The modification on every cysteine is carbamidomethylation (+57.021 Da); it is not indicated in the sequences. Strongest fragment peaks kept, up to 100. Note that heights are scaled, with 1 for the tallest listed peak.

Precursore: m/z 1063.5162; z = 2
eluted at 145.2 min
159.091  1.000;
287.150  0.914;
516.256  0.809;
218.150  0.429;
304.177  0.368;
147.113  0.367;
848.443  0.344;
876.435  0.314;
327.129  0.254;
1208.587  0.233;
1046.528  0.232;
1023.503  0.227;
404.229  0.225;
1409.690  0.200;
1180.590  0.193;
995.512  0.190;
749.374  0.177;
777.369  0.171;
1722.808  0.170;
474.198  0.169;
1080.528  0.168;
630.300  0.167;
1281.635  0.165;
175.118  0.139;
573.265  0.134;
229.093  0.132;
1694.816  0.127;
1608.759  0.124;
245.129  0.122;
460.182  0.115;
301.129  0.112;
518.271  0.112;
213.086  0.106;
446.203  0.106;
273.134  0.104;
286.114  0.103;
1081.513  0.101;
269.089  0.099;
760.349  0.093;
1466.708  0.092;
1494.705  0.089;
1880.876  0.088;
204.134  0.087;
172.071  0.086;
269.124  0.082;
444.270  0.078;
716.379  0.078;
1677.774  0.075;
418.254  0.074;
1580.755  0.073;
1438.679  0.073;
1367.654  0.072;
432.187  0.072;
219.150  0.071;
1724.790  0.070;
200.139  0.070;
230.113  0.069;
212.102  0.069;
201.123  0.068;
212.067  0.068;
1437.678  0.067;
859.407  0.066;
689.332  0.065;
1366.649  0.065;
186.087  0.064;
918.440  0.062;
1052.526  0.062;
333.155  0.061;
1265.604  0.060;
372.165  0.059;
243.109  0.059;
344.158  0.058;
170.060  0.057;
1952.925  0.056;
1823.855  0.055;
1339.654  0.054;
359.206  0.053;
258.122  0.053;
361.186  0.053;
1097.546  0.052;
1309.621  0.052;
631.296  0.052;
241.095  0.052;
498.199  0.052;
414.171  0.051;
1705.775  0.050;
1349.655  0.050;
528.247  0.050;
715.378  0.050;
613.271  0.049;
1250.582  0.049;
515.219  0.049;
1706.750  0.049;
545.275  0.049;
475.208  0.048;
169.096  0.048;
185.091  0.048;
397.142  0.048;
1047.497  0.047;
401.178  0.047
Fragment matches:
m/z 147.113: y1
m/z 159.091: immonium W
m/z 172.071: internal GN
m/z 185.091: internal PD-CO
m/z 186.087: internal GQ
m/z 200.139: y2-H2O
m/z 201.123: y2-NH3
m/z 212.102: internal QT-H2O
m/z 213.086: internal PD
m/z 218.150: y2
m/z 219.150: y2 iso1
m/z 229.093: internal NN
m/z 230.113: internal QT
m/z 243.109: internal AGN
m/z 258.122: internal WA
m/z 273.134: internal NW-CO
m/z 286.114: internal GNN
m/z 287.150: b2-NH3
m/z 301.129: internal NW
m/z 304.177: b2
m/z 327.129: internal PDN
m/z 333.155: internal FGQ
m/z 344.158: internal GQTG
m/z 361.186: internal NFV
m/z 372.165: internal NWA
m/z 404.229: y3
m/z 474.198: internal PDNF
m/z 516.256: b4
m/z 518.271: y4
m/z 573.265: internal PDNFV
m/z 613.271: b5-NH3
m/z 630.300: b5
m/z 689.332: y6
m/z 749.374: a6
m/z 760.349: b6-NH3
m/z 777.369: b6
m/z 848.443: a7
m/z 859.407: b7-NH3
m/z 876.435: b7
m/z 918.440: y9
m/z 995.512: a8
m/z 1023.503: b8
m/z 1052.526: a9
m/z 1080.528: b9
m/z 1180.590: a10
m/z 1208.587: b10
m/z 1250.582: y12
m/z 1281.635: a11
m/z 1309.621: b11
m/z 1349.655: y13
m/z 1366.649: b12
m/z 1367.654: b12 iso1
m/z 1409.690: a13
m/z 1437.678: b13
m/z 1438.679: b13 iso1
m/z 1466.708: a14
m/z 1494.705: b14
m/z 1580.755: a15
m/z 1608.759: b15
m/z 1705.775: b16-NH3
m/z 1722.808: b16
Top hit: FRPDNFVFGQTGAGNNWAK
Confidence: 99%
Next best: nothing close
Modifications: none | Formula: C97H136N28O27 | Theoretical neutral mass: 2125.0130 Da | Mass error: +2.3 ppm | Intensity explained: 78% | Source protein: Tubulin beta-1/beta-2 chain (TUBB1, P04690) | Protein positions: 85-103 | Protein's organism: Chlamydomonas reinhardtii | Neutral mass: 2125.018 Da | Termini: one end was not made by the enzyme

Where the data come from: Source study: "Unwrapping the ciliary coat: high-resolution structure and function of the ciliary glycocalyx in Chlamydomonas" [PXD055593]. This sample is of Chlamydomonas reinhardtii origin. Sample conditions: strain: M32; genotype: wild type; material: isolated cilia. Proteolysis: trypsin. Instrument: Q Exactive HF (fragmentation by HCD).